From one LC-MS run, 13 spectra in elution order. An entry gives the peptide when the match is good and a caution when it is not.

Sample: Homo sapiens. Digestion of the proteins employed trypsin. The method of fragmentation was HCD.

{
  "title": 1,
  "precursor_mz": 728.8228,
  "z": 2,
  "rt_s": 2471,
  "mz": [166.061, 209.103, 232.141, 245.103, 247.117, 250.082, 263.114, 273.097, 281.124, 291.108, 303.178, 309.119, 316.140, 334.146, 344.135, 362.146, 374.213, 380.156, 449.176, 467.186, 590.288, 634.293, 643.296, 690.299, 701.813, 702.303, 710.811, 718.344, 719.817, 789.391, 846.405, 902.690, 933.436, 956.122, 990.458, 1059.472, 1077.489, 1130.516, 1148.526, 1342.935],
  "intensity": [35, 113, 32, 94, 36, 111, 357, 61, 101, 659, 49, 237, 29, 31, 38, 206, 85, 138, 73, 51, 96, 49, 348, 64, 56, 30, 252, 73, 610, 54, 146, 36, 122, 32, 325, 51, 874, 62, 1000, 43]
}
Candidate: (ac)-EHASGSGAQSEAAGR [almost certain]
Modified residues: acetylation on the N-terminus
Species: Homo sapiens
Order not fixed by the main ion series: G7-A8, S10-E11, G14-R15
Peak identities: 209.10 -> int(HA), 232.14 -> y2+, 281.12 -> a2+, 291.11 -> b2-H2O+, 303.18 -> y3+, 309.12 -> b2+, 362.15 -> b3-H2O+, 374.21 -> y4+, 380.16 -> b3+, 449.18 -> b4-H2O+, 467.19 -> b4+, 590.29 -> y6+, 634.29 -> y14-H2O++, 643.30 -> y14++, 718.34 -> y7+, 719.82 -> parent-H2O++, 846.41 -> y9+, 933.44 -> y10+, 990.46 -> y11+, 1059.47 -> y12-H2O+, 1077.49 -> y12+, 1130.52 -> y13-H2O+, 1148.53 -> y13+

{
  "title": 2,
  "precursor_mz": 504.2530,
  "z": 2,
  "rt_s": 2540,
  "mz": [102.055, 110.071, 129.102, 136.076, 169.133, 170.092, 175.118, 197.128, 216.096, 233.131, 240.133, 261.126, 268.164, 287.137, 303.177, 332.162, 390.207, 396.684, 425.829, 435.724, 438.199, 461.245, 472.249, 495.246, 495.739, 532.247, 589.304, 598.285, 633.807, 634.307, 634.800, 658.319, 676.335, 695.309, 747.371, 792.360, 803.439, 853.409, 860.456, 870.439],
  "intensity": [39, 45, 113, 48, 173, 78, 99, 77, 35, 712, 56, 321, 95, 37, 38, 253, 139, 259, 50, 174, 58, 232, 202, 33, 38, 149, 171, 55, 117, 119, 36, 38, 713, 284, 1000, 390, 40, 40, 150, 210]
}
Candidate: M(ox)LASQASAGR [highly likely]
Modified residues: oxidation on M1
Species: Homo sapiens
Order not fixed by the main ion series: A8-G9
Peak identities: 175.12 -> y1+, 197.13 -> b2-CH4SO+, 216.10 -> int(SQ), 233.13 -> a2+, 261.13 -> b2+, 268.16 -> b3-CH4SO+, 303.18 -> y3+, 332.16 -> b3+, 390.21 -> y4+, 461.25 -> y5+, 472.25 -> parent-CH4SO++, 495.25 -> parent-H2O++, 495.74 -> parent-NH3++, 589.30 -> y6+, 658.32 -> y7-H2O+, 676.34 -> y7+, 747.37 -> y8+, 860.46 -> y9+

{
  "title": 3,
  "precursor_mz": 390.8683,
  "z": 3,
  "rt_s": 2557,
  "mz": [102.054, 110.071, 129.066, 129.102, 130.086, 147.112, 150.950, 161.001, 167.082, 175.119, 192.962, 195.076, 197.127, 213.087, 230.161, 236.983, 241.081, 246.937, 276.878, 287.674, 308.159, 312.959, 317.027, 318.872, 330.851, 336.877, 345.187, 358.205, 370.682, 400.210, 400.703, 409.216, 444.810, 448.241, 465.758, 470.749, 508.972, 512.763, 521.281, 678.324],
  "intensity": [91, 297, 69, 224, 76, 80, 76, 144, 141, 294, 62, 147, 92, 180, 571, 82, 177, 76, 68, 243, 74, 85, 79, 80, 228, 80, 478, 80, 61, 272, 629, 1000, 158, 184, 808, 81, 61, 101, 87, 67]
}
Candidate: (pyro)-QELQDDKRR [almost certain]
Modified residues: cyclisation to pyroglutamate on the N-terminus
Species: Homo sapiens
Order not fixed by the main ion series: Q1-E2, K7-R8
Peak identities: 102.05 -> immonium E, 175.12 -> y1+, 213.09 -> a2+, 230.16 -> y3++, 241.08 -> b2+, 287.67 -> y4++, 345.19 -> y5++, 400.21 -> y6-H2O++, 400.70 -> y6-NH3++, 409.22 -> y6++, 465.76 -> y7++

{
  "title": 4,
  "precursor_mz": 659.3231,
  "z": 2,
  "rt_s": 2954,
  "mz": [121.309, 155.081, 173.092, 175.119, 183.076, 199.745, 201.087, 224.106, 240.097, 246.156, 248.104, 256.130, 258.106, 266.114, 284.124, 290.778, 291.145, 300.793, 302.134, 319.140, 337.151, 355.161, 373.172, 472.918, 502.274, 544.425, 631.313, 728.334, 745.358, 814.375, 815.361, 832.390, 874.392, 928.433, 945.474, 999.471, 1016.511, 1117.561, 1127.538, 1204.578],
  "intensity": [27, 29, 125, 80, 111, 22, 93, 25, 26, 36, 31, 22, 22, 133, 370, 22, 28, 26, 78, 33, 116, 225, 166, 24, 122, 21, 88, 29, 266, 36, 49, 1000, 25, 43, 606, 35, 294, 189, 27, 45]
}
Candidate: (ac)-ASTALSNEQQAR [almost certain]
Modified residues: acetylation on the N-terminus
Species: Homo sapiens
Order not fixed by the main ion series: none
Peak identities: 173.09 -> a2+, 175.12 -> y1+, 183.08 -> b2-H2O+, 201.09 -> b2+, 240.10 -> int(EQ-H2O), 246.16 -> y2+, 258.11 -> int(EQ), 284.12 -> b3-H2O+, 302.13 -> b3+, 355.16 -> b4-H2O+, 373.17 -> b4+, 502.27 -> y4+, 631.31 -> y5+, 728.33 -> y6-NH3+, 745.36 -> y6+, 814.38 -> y7-H2O+, 815.36 -> y7-NH3+, 832.39 -> y7+, 945.47 -> y8+, 1016.51 -> y9+, 1117.56 -> y10+, 1204.58 -> y11+

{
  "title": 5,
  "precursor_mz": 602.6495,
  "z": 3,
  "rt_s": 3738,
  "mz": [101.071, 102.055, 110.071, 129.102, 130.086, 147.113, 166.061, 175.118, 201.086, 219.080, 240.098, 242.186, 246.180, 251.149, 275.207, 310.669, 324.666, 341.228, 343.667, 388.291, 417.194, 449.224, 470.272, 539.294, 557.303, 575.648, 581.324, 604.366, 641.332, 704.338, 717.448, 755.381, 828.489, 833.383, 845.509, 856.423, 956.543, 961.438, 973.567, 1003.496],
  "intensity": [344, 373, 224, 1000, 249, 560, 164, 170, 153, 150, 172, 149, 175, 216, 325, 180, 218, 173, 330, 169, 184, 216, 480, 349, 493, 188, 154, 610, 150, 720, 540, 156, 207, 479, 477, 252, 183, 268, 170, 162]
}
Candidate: RAIESM(ox)EQQLSELKK [almost certain]
Modified residues: oxidation on M6
Species: Homo sapiens
Order not fixed by the main ion series: R1-I3, S11-E12
Peak identities: 101.07 -> immonium Q, 102.06 -> immonium E, 129.10 -> y1-H2O+, 130.09 -> y1-NH3+, 147.11 -> y1+, 242.19 -> int(LK), 275.21 -> y2+, 341.23 -> b3+, 343.67 -> b6-H2O++, 388.29 -> y3+, 417.19 -> b7++, 470.27 -> b4+, 539.29 -> b5-H2O+, 557.30 -> b5+, 604.37 -> y5+, 704.34 -> b6+, 717.45 -> y6+, 828.49 -> y7-NH3+, 833.38 -> b7+, 845.51 -> y7+, 956.54 -> y8-NH3+, 961.44 -> b8+, 973.57 -> y8+

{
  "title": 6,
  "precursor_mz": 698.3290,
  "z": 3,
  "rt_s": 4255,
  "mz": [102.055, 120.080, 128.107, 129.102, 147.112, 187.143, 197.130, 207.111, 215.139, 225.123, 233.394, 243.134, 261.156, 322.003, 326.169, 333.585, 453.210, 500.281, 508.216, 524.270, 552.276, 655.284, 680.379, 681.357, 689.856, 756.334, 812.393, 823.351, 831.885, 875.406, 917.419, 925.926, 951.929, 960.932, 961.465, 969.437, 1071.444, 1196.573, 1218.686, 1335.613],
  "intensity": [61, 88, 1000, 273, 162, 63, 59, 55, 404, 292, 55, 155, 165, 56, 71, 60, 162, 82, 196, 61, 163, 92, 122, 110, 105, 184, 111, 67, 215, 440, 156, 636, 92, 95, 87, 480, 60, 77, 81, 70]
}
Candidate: (ac)-LSTSGNRPPANAETFSC(cam)NK [almost certain]
Modified residues: acetylation on the N-terminus and carbamidomethylation on C17
Species: Homo sapiens
Order not fixed by the main ion series: G5-R7, P8-E13, S16-C17
Peak identities: 102.06 -> immonium E, 120.08 -> immonium F, 128.11 -> a1+, 129.10 -> y1-H2O+, 147.11 -> y1+, 215.14 -> a2+, 225.12 -> b2-H2O+, 243.13 -> b2+, 261.16 -> y2+, 326.17 -> b3-H2O+, 508.22 -> y4+, 655.28 -> y5+, 756.33 -> y6+, 831.89 -> y15++, 875.41 -> y16++, 917.42 -> y17-NH3++, 925.93 -> y17++, 960.93 -> y18-NH3++, 969.44 -> y18++, 1335.61 -> y12+

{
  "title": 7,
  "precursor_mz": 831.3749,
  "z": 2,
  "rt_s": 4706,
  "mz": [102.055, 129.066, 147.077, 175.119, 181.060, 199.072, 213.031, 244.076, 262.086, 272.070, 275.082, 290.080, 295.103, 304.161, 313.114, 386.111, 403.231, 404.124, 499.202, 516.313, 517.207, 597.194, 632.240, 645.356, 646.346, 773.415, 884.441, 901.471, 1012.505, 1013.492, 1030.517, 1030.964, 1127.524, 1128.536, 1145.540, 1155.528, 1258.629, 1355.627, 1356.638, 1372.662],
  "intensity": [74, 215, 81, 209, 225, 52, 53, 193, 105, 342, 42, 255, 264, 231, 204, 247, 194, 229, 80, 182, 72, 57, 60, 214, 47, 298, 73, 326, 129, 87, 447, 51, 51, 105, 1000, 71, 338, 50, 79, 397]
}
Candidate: (ac)-SC(cam)NLDEQQELVER [almost certain]
Modified residues: acetylation on the N-terminus and carbamidomethylation on C2
Species: Homo sapiens
Order not fixed by the main ion series: S1-C2
Peak identities: 102.06 -> a1+, 175.12 -> y1+, 262.09 -> a2+, 272.07 -> b2-H2O+, 275.08 -> int(C(cam)N), 290.08 -> b2+, 304.16 -> y2+, 386.11 -> b3-H2O+, 403.23 -> y3+, 404.12 -> b3+, 516.31 -> y4+, 517.21 -> b4+, 632.24 -> b5+, 645.36 -> y5+, 773.42 -> y6+, 884.44 -> y7-NH3+, 901.47 -> y7+, 1012.51 -> y8-H2O+, 1013.49 -> y8-NH3+, 1030.52 -> y8+, 1127.52 -> y9-H2O+, 1145.54 -> y9+, 1258.63 -> y10+, 1372.66 -> y11+

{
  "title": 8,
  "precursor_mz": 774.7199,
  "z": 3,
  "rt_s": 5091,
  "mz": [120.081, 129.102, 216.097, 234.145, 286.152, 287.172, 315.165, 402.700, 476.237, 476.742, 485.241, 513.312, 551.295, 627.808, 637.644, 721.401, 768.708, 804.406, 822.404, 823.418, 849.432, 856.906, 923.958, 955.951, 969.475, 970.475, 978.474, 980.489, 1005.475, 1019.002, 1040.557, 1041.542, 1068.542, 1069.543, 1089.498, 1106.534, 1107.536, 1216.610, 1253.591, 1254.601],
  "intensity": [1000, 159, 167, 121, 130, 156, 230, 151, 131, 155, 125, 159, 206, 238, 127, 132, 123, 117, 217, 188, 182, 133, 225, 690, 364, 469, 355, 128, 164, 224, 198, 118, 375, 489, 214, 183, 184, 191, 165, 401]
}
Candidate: ERPPAPSSFVFQEETKEQSK isolated at M+1 [highly likely]
Modified residues: none
Species: Homo sapiens
Order not fixed by the main ion series: E1-R2, P3-A5, P6-S8, E14-E17, S19-K20
Peak identities: 120.08 -> immonium F, 129.10 -> y1-H2O+, 216.10 -> int(QS), 234.15 -> y2+, 286.15 -> b2+, 402.70 -> b8-H2O++, 476.24 -> b9-H2O++, 476.74 -> b9-H2O++ 13C, 485.24 -> b9++, 551.30 -> b5+, 768.71 -> parent-NH3+++, 804.41 -> b8-H2O+, 822.40 -> b8+, 849.43 -> y7+, 969.48 -> b9+, 970.48 -> b9+ 13C, 978.47 -> y8+, 980.49 -> b17++, 1040.56 -> a10+, 1068.54 -> b10+, 1069.54 -> b10+ 13C, 1089.50 -> y9-NH3+, 1106.53 -> y9+, 1107.54 -> y9+ 13C, 1253.59 -> y10+, 1254.60 -> y10+ 13C

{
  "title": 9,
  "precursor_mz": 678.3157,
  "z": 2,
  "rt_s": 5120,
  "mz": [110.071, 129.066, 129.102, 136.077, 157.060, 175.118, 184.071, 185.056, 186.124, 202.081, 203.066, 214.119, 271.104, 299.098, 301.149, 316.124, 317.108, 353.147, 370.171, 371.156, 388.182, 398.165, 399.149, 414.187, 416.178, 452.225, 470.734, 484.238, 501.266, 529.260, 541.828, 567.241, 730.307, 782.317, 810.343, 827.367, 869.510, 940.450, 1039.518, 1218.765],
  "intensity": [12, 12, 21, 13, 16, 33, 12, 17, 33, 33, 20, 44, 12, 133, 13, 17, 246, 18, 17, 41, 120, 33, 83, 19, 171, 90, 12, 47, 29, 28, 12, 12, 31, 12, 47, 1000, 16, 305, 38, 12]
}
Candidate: NSN(deam)VIPYDYNR [more likely than not]; N(deam)SNVIPYDYNR [less likely]
These differ only in where the modification sits.
Species: Homo sapiens
Peak identities, assuming the first: 136.08 -> immonium Y, 175.12 -> y1+, 184.07 -> b2-H2O+, 185.06 -> b2-NH3+, 202.08 -> b2+, 203.07 -> int(SN(deam)), 299.10 -> b3-H2O+, 317.11 -> b3+, 388.18 -> a4+, 398.17 -> b4-H2O+, 399.15 -> b4-NH3+, 414.19 -> y6++, 416.18 -> b4+, 452.23 -> y3+, 501.27 -> a5+, 529.26 -> b5+, 730.31 -> y5+, 810.34 -> y6-NH3+, 827.37 -> y6+, 940.45 -> y7+, 1039.52 -> y8+

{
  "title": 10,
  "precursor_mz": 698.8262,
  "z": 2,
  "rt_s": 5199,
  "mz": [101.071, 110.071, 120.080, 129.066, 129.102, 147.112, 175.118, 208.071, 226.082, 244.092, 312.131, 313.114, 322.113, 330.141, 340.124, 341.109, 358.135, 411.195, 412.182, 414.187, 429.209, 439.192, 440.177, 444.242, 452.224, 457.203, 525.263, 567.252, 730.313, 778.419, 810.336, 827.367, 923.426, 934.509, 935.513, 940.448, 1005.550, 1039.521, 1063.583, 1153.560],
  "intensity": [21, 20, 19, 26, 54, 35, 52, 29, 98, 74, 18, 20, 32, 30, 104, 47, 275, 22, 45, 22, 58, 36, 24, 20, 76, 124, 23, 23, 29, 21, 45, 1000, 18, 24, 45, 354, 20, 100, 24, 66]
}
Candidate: (ac)-NSNVIPYDYNR [almost certain]
Modified residues: acetylation on the N-terminus
Species: Homo sapiens
Order not fixed by the main ion series: N1-S2, Y9-N10
Peak identities: 129.07 -> a1+, 175.12 -> y1+, 226.08 -> b2-H2O+, 244.09 -> b2+, 330.14 -> a3+, 340.12 -> b3-H2O+, 341.11 -> b3-NH3+, 358.14 -> b3+, 414.19 -> y6++, 429.21 -> a4+, 439.19 -> b4-H2O+, 440.18 -> b4-NH3+, 452.22 -> y3+, 457.20 -> b4+, 567.25 -> y4+, 730.31 -> y5+, 810.34 -> y6-NH3+, 827.37 -> y6+, 923.43 -> y7-NH3+, 940.45 -> y7+, 1039.52 -> y8+, 1153.56 -> y9+

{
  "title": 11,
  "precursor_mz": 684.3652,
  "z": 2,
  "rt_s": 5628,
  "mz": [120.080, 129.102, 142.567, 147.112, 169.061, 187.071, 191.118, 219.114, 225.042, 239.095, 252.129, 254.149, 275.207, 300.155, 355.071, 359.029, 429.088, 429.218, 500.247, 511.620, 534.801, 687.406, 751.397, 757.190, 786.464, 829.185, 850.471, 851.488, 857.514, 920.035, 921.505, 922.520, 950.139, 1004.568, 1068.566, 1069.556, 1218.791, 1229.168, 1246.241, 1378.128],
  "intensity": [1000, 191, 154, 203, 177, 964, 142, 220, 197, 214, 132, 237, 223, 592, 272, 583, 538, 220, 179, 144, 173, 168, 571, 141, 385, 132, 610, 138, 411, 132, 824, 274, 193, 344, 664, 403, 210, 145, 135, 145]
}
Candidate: EGIFAVDTM(ox)LKK [almost certain]
Modified residues: oxidation on M9
Species: Homo sapiens
Order not fixed by the main ion series: E1-G2, D7-L10
Peak identities: 120.08 -> immonium F, 129.10 -> y1-H2O+, 147.11 -> y1+, 169.06 -> b2-H2O+, 187.07 -> b2+, 191.12 -> int(FA-CO), 219.11 -> int(FA), 275.21 -> y2+, 300.16 -> b3+, 500.25 -> b5-H2O+, 687.41 -> y6-CH4SO+, 751.40 -> y6+, 786.46 -> y7-CH4SO+, 850.47 -> y7+, 921.51 -> y8+, 1004.57 -> y9-CH4SO+, 1068.57 -> y9+

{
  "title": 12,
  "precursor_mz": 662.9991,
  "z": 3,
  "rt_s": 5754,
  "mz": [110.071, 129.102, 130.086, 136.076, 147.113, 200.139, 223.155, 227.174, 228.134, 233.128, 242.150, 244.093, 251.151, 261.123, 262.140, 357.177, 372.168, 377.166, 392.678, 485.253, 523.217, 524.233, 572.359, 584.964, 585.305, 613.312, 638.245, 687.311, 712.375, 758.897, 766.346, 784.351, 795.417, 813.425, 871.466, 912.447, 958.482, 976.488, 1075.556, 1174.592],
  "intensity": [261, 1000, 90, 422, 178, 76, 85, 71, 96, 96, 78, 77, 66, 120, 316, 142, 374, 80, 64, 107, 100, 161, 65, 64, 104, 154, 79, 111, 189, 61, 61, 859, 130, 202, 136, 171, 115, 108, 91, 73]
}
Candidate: YAHIQVTYVKPYFDDK [highly likely]
Modified residues: none
Species: Homo sapiens
Order not fixed by the main ion series: Y1-H3, P11-Y12
Peak identities: 110.07 -> immonium H, 129.10 -> y1-H2O+, 130.09 -> y1-NH3+, 136.08 -> immonium Y, 147.11 -> y1+, 200.14 -> int(QV-CO), 223.16 -> int(HI-CO), 228.13 -> int(QV), 233.13 -> int(PY-CO), 242.15 -> int(IQ), 251.15 -> int(HI), 261.12 -> int(PY), 262.14 -> y2+, 372.17 -> b3+, 377.17 -> y3+, 392.68 -> y6++, 485.25 -> b4+, 523.22 -> int(PYFD), 524.23 -> y4+, 613.31 -> b5+, 638.25 -> int(PYFDD), 712.38 -> b6+, 766.35 -> y6-H2O+, 784.35 -> y6+, 795.42 -> b7-H2O+, 813.43 -> b7+, 912.45 -> y7+, 958.48 -> b8-H2O+, 976.49 -> b8+, 1075.56 -> b9+

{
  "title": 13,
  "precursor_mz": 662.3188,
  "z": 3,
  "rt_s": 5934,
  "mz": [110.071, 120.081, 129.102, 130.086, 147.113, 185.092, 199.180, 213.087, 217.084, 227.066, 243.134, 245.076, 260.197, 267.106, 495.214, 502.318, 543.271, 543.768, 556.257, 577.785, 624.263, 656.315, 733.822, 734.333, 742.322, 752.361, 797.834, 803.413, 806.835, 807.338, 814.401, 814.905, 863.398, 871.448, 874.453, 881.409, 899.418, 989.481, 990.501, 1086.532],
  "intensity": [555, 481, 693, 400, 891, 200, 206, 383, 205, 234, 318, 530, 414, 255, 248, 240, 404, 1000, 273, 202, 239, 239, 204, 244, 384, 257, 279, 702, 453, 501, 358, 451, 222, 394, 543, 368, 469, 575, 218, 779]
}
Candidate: (ac)-DSLHEKFPDAGEDELLK [almost certain]
Modified residues: acetylation on the N-terminus
Species: Homo sapiens
Order not fixed by the main ion series: D1-S2, G11-D13
Peak identities: 110.07 -> immonium H, 120.08 -> immonium F, 129.10 -> y1-H2O+, 130.09 -> y1-NH3+, 147.11 -> y1+, 185.09 -> int(PD-CO), 213.09 -> int(PD), 217.08 -> a2+, 227.07 -> b2-H2O+, 243.13 -> int(EL), 245.08 -> b2+, 260.20 -> y2+, 267.11 -> int(HE), 495.21 -> b4+, 502.32 -> y4+, 543.27 -> y14+++, 543.77 -> y10++, 556.26 -> b9++, 624.26 -> b5+, 656.32 -> parent-H2O+++, 742.32 -> b13++, 752.36 -> b6+, 797.83 -> b14-H2O++, 803.41 -> y7+, 806.84 -> b14++, 807.34 -> b14++ 13C, 814.40 -> y14++, 814.91 -> y14++ 13C, 874.45 -> y8+, 881.41 -> b7-H2O+, 899.42 -> b7+, 989.48 -> y9+, 1086.53 -> y10+